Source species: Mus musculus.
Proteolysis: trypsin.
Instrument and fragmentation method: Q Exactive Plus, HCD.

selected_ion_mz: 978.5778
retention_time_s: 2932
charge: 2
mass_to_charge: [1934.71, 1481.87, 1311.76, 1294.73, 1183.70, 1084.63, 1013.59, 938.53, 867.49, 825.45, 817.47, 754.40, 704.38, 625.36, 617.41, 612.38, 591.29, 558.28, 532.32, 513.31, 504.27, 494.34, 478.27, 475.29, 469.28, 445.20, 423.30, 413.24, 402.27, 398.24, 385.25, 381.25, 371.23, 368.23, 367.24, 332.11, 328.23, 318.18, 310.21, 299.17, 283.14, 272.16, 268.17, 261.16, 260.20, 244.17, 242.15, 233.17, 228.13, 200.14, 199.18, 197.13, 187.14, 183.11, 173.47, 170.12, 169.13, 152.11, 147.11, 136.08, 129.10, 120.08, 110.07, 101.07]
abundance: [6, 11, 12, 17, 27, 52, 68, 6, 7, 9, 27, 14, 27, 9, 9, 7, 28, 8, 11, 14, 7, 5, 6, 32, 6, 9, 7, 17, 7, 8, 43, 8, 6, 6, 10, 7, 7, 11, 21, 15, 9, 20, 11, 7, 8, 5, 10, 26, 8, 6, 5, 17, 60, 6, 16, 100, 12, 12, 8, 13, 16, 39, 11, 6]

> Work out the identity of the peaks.
101.07 is immonium Q, 120.08 is immonium F, 129.10 is y1-H2O, 147.11 is y1, 233.17 is a2, 260.20 is y2, 261.16 is b2, 268.17 is internal VAP, 299.17 is internal GLQ, 310.21 is internal PVL, 332.11 is internal SDE, 367.24 is internal VAPV, 371.23 is y3-H2O, 381.25 is internal APVL, 385.25 is internal LK[+86.0368]G, 398.24 is internal GLQV, 423.30 is internal PVLL, 445.20 is internal LSDE, 475.29 is b3, 504.27 is y4, 513.31 is internal K[+86.0368]GLQ, 532.32 is b4, 591.29 is y5, 625.36 is internal PVLLSD, 704.38 is y6, 817.47 is y7, 1013.59 is y9, 1084.63 is y10, 1183.70 is y11, 1294.73 is y12-NH3, 1311.76 is y12, 1481.87 is y14

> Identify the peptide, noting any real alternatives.
1. FLK[+86.0368]GLQVAPVLLSDELK (prob. 0.90)

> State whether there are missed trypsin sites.
No missed sites.

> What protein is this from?
Diphosphomevalonate decarboxylase (Mvd, Q99JF5), residues 340 to 356.